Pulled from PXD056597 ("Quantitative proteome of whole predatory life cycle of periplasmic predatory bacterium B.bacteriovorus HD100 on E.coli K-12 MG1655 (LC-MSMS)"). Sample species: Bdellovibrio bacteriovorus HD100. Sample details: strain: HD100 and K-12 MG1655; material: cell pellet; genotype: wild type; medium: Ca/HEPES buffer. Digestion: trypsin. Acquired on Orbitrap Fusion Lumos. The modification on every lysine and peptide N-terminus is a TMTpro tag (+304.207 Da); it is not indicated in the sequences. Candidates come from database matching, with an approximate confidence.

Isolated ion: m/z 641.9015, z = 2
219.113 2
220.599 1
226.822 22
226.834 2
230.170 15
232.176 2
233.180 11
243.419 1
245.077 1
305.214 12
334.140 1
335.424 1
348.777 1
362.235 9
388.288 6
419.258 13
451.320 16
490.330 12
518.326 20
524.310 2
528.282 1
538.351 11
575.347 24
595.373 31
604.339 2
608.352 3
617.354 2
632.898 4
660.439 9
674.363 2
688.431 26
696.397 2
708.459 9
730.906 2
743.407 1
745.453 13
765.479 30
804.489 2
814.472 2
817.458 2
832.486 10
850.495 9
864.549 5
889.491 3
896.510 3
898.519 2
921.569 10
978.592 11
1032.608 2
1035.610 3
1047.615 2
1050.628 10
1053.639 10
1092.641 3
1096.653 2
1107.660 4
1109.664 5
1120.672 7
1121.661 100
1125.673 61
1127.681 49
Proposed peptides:
* GGVGLGSK 99%
PTMs: only the fixed ones
Formula: C44[13C]14H101N11[15N]4O16
Precursor mass error: -1.4 ppm
Share of listed intensity explained: 42%
Cleavages seen: 7 of 7
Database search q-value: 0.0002
Protein: Putative alcohol dehydrogenase I (adh, Q6MJG4)
Precursor neutral mass: 1281.788 Da
Identified fragments:
* 305.21 = tag ion
* 362.24 = b1
* 419.26 = b2
* 451.32 = y1
* 490.33 = a3
* 518.33 = b3
* 538.35 = y2
* 575.35 = b4
* 595.37 = y3
* 632.90 = precursor-H2O++
* 660.44 = a5
* 688.43 = b5
* 708.46 = y4
* 745.45 = b6
* 765.48 = y5
* 804.49 = a7
* 814.47 = b7-H2O
* 832.49 = b7
* 864.55 = y6
* 921.57 = y7